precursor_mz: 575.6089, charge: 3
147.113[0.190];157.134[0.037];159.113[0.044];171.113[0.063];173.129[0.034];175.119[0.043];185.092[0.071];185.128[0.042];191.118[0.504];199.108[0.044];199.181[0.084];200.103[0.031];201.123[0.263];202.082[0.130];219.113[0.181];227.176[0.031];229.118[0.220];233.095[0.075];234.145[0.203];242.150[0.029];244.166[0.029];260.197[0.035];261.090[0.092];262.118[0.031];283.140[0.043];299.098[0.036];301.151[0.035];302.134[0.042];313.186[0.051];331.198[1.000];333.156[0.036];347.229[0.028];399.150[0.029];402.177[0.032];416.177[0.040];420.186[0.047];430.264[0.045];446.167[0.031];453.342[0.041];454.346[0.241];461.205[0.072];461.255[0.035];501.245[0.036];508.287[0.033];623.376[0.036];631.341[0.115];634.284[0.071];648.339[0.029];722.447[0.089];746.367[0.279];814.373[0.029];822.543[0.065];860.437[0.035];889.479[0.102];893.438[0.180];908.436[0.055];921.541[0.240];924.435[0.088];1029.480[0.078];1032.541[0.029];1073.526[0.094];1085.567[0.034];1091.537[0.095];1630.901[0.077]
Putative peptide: AFNSVDPTFDNSVPSK (prob. 99%)
Chemical formula: C76H113N19O27
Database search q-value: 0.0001
From protein: DnaJ homolog subfamily C member 2 (Dnajc2, P54103)
Neutral mass: 1723.805 Da
Fragment matches:
y1: 147.113
internal-PT-CO: 171.113
internal-PS: 185.092
a2: 191.118
internal-PT: 199.108
internal-NS: 202.082
b2: 219.113
y2: 234.145
internal-FN: 262.118
internal-NSV-H2O: 283.140
internal-NSV: 301.151
internal-SVD: 302.134
y3-H2O: 313.186
y3: 331.198
b3: 333.156
b4-H2O: 402.177
internal-NSVD: 416.177
b4: 420.186
y4: 430.264
internal-DPTF: 461.205
b5-H2O: 501.245
y6: 631.341
b6: 634.284
y7: 746.367
b8-H2O: 814.373
y8: 893.438
y10-H2O: 1073.526
y10: 1091.537

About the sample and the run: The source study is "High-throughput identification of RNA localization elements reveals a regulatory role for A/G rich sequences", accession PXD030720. Sample species: Mus musculus. The study identifies RNA sequence elements in mouse 3′ UTRs that direct transcripts to neurites, using a massively parallel reporter assay in neuronal cell lines. Proteins binding the identified localization elements were found by pull-down with desthiobiotinylated RNA probes from lysates of differentiated CAD or N2a cells, followed by LC-MS/MS. Recorded for this sample: material: RNA pull-down eluate from differentiated neuronal cell lysate; extract: desthiobiotinylated RNA affinity purification. Enzyme used for proteolysis: trypsin. Instrument used: Q Exactive HF. The peak lists were processed by MaxQuant, which moves fragments of known charge to their 1+ m/z.